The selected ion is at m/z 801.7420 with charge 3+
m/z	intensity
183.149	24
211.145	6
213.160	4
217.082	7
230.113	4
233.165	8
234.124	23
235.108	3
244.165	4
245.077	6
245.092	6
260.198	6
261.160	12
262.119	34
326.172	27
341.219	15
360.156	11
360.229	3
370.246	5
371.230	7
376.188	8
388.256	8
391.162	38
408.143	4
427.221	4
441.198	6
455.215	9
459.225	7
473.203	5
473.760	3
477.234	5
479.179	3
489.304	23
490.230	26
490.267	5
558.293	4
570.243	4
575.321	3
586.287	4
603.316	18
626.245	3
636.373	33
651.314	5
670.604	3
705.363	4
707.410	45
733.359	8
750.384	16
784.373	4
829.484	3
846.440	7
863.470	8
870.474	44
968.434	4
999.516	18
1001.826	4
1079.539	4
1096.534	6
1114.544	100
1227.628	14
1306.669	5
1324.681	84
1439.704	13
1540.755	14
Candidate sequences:
  NFEVLFLTDPIDEYAFTQLK 99%
Elemental formula: C114H167N23O34 | Share of listed intensity explained: 91% | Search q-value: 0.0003 | Order not fixed by the main ion series: N1-F2, L19-K20
Identified fragments:
183.149 → internal-PI-CO
211.145 → internal-PI
213.160 → internal-VL
217.082 → internal-TD
230.113 → internal-TQ
233.165 → internal-LF-CO
234.124 → a2
235.108 → internal-YA
245.077 → internal-DE
245.092 → b2-NH3
260.198 → y2
261.160 → internal-LF
262.119 → b2
326.172 → internal-DPI
360.229 → internal-VLF
370.246 → y3-H2O
371.230 → y3-NH3
376.188 → internal-FEV
388.256 → y3
391.162 → b3
408.143 → internal-DEY
427.221 → internal-LTDP
441.198 → internal-DPID
455.215 → internal-PIDE
473.203 → b4-NH3
477.234 → internal-FLTD
479.179 → internal-DEYA
489.304 → y4
490.230 → b4
490.267 → internal-FTQL
575.321 → a5
586.287 → b5-NH3
603.316 → b5
636.373 → y5
707.410 → y6
733.359 → b6-NH3
750.384 → b6
846.440 → b7-NH3
863.470 → b7
870.474 → y7
999.516 → y8
1079.539 → b9
1096.534 → y9-H2O
1114.544 → y9
1227.628 → y10
1306.669 → y11-H2O
1324.681 → y11
1439.704 → y12
1540.755 → y13

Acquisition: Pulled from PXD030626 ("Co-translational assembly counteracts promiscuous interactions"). Sample origin: Saccharomyces cerevisiae. Sample details: material: affinity pull-down eluate. Digest: trypsin. The instrument in this experiment was Orbitrap Fusion Lumos. Processing: isotope clusters collapsed and converted to charge 1; other peaks left as measured.